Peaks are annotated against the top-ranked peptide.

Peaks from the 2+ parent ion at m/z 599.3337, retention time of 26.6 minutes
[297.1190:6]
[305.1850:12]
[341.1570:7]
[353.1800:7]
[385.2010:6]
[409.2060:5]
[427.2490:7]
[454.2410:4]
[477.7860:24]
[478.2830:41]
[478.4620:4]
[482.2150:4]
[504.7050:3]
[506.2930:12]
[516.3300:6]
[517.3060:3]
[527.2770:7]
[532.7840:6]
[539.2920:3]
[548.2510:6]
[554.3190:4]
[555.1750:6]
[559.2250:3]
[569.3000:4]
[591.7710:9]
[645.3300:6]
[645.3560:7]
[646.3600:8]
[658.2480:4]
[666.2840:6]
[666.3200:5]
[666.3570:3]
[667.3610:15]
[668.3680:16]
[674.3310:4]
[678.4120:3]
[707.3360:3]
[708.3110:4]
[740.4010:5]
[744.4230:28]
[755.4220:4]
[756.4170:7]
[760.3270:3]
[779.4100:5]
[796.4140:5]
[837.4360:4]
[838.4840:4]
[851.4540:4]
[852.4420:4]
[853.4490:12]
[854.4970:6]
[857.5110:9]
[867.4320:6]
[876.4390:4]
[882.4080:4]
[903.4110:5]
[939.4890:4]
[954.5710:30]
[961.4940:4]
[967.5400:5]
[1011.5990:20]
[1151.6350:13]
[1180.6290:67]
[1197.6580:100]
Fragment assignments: 645.3560 = y6; 744.4230 = y7 +V; 857.5110 = y8 +I; 954.5710 = y9 +P; 477.7860 = y9++; 1011.5990 = y10 +G; 506.2930 = y10++; 341.1570 = b3 +WGP; 454.2410 = b4 +I; 867.4320 = b8; 1197.6580 = prec
Candidate sequences:
  WGPIVEQGALK (0.99)
PTMs: none | Calculated monoisotopic mass: 1196.6554 Da | Precursor mass error: -2.1 ppm | Explained intensity: 38% | Bonds covered: 6 of 10 | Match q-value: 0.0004 | Neutral mass: 1196.653 Da | Order taken from the database: E6-G8, A9-K11

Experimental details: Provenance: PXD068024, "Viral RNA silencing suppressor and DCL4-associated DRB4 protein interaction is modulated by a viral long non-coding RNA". Species: Nicotiana benthamiana. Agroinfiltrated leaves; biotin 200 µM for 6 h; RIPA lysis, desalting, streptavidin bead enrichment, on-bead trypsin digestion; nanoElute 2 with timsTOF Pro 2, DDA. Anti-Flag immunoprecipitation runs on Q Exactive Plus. Sample conditions: material: leaf; treatment: TurboID-EYFP-p14 (bait); extract: streptavidin enrichment of biotinylated proteins; dose: 200 µM biotin; time: 40 h post-infiltration plus 6 h biotin; method: timsTOF Pro 2, DDA. Protease: trypsin.